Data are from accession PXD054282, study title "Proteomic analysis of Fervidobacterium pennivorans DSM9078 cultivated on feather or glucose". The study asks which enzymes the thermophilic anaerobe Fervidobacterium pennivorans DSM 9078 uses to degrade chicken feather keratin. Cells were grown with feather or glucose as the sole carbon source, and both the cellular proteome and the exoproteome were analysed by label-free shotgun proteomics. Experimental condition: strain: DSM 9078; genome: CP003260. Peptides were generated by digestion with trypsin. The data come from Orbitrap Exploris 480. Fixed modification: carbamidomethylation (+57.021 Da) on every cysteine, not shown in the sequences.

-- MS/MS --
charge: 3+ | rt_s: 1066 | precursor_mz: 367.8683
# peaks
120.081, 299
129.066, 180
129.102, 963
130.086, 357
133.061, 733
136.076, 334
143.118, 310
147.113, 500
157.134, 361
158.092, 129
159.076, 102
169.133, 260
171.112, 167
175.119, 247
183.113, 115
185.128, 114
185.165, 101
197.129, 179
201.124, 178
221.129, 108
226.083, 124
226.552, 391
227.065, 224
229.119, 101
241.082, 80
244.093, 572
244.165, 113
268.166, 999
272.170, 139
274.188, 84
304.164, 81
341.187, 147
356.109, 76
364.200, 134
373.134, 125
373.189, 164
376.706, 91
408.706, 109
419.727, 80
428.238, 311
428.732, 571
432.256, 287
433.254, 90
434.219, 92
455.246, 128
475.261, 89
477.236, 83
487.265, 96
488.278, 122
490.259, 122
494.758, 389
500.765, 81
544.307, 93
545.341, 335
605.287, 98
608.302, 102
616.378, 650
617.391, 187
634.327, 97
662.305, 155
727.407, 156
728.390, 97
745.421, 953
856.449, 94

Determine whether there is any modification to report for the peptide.
No, none to report.

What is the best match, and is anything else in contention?
IDQEAIREK [99%]

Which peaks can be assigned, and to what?
- 129.102: y_1-H2O+
- 745.421: y_6+
- 616.378: y_5+
- 428.732: y_7-NH3++
- 147.113: y_1+
- 494.758: y_8++
- 130.086: y_1-NH3+
- 545.341: y_4+
- 428.238: y_7-H2O++
- 432.256: y_3+
- 201.124: a_2+
- 727.407: y_6-H2O+
- 373.134: int(DQE)
- 229.119: b_2+
- 728.390: y_6-NH3+
- 856.449: y_7-NH3+

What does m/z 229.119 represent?
Ion b_2+ is the peak at m/z 229.119: the first 2 residues (ID), charge 1+.

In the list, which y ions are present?
y1, y3, y4, y5, y6 and y8.

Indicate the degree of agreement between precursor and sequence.
Since the calculated m/z is 367.8681, the error works out to +0.4 ppm.

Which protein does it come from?
Cobalamin binding protein (Ferpe_1994, H9UEU9), residues 366 to 374.